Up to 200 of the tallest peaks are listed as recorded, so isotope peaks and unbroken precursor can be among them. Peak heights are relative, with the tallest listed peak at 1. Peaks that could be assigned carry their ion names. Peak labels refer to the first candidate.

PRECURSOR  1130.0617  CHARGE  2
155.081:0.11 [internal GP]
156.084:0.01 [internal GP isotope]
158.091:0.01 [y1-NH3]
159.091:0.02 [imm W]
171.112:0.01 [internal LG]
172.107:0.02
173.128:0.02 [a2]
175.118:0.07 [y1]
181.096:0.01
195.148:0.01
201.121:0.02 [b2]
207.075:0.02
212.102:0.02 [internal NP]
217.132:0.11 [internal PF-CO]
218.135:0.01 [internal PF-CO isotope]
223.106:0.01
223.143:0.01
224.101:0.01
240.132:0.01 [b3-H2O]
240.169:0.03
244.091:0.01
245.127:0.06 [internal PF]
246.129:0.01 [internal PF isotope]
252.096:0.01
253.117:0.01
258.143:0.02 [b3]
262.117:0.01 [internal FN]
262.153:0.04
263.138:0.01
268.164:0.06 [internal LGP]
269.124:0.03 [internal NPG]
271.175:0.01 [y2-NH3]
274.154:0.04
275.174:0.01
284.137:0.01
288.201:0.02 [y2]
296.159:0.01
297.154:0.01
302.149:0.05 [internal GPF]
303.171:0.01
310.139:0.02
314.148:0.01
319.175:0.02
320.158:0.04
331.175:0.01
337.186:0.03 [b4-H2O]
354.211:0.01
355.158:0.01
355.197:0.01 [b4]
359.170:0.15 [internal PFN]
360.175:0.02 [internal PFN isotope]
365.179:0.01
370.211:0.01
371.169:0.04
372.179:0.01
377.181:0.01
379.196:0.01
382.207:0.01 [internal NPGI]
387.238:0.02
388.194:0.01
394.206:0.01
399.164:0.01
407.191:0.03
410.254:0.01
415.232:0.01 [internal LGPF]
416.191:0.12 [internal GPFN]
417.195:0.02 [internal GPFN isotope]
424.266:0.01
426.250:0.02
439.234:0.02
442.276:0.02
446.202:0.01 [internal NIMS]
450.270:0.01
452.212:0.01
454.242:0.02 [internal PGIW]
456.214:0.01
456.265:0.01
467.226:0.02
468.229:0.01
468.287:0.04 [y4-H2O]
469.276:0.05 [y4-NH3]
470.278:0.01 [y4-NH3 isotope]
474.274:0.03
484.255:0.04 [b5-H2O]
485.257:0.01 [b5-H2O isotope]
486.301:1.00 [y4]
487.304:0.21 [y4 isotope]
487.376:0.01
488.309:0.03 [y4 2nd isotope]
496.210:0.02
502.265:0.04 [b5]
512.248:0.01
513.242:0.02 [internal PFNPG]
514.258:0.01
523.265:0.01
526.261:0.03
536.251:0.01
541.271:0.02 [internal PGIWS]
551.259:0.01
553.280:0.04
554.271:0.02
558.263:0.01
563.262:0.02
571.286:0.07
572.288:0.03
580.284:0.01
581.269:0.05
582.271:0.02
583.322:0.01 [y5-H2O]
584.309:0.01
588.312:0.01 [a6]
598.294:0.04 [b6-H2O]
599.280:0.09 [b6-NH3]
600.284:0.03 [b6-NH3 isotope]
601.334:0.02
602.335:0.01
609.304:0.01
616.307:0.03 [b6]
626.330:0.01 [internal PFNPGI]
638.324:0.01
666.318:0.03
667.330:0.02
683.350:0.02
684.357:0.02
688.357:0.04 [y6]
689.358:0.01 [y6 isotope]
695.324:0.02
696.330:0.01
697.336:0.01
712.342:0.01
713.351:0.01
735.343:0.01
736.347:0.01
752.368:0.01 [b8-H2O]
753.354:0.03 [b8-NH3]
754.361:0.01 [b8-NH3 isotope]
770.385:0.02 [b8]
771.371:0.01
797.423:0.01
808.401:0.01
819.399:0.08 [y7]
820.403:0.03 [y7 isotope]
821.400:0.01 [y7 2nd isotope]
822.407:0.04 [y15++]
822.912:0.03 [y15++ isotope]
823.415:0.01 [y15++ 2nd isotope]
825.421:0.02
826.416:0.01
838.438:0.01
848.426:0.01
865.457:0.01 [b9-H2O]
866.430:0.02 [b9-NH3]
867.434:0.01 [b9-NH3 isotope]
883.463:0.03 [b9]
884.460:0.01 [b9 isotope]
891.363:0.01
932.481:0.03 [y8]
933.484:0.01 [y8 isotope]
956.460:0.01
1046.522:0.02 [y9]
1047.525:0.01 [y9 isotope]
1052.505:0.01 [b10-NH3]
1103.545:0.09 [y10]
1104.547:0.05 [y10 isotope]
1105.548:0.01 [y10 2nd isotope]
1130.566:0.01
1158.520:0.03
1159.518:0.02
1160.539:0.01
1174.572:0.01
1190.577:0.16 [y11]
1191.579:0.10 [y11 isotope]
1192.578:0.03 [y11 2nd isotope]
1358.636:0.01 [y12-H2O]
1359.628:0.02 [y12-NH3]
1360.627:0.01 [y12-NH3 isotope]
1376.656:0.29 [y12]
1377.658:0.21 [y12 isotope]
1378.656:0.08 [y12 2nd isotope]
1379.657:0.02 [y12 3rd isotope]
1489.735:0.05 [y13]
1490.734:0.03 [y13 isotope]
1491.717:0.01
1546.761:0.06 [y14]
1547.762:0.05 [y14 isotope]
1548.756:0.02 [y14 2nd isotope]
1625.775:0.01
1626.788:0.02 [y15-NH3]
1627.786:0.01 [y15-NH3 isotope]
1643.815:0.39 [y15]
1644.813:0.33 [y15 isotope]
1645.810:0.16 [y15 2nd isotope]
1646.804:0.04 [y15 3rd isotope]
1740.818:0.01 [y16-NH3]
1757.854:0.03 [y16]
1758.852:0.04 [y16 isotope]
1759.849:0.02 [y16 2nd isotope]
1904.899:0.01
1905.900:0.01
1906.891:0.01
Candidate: SLGPFNPGIWSGNIMSDPTLR [99%]
Formula: C101H155N27O30S | Calculated mass: 2258.1154 Da | Precursor mass error: -2.9 ppm | Share of listed intensity explained: 78% | Protein: Putative Nitrite oxidoreductase, membrane subunit (NITMOv2_3624, A0A0K2GGE5) | Organism: Nitrospira moscoviensis | Observed mass: 2258.109 Da

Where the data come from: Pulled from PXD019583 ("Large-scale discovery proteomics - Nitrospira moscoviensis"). The sample was sourced from Nitrospira moscoviensis. Sample conditions: run type: fraction series; strain: M-1; genome: NZ_CP011801.1; material: cells; medium: NOB mineral salts medium with nitrite; setting: membrane bioreactor, steady state; extract: soluble protein fraction, high pH reversed-phase fractionated; fraction: high pH fraction 8. Digestion: trypsin. Acquisition was done on Q Exactive.